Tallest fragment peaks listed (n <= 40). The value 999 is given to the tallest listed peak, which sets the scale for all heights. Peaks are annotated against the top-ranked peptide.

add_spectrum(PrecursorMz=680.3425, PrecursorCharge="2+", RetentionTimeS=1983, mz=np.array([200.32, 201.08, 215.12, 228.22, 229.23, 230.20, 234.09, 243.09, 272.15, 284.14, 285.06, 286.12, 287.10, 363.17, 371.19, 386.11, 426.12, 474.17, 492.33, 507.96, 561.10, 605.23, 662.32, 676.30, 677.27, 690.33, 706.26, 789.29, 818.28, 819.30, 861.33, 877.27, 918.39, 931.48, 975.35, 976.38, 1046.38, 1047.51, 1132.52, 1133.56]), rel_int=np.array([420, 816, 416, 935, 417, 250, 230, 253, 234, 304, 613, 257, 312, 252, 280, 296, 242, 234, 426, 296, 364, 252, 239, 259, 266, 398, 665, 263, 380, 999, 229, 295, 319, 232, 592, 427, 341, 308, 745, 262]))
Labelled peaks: 474.17: y4 | 561.10: y5 +S | 690.33: y6 +E | 818.28: y7 +Q | 931.48: y8 +L | 1046.38: y9 +D | 201.08: b2 +AE | 386.11: y3-NH3
Sequences that fit: {"AEIDLQESAEVR": "99%"}
Modified residues: none
Formula: C56H94N16O23
Calculated monoisotopic mass: 1358.6678 Da
Matched intensity: 20%
Backbone bonds with an ion: 7 of 11
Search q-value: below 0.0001
From protein: 2-oxoglutaramate amidase (mtnU, O31664)
Order not shown by the fragments: A1-E2, A9-R12

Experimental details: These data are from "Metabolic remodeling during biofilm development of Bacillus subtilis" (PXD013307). The sample was sourced from Bacillus subtilis subsp. subtilis NCIB 3610 = ATCC 6051 = DSM 10. Conditions of this sample: strain: NCIB 3610; material: pellicle biofilm cells; time: 28 h. Digestion: trypsin. For these spectra the fragmentation method was HCD. Fragment tolerance: 0.5 m/z.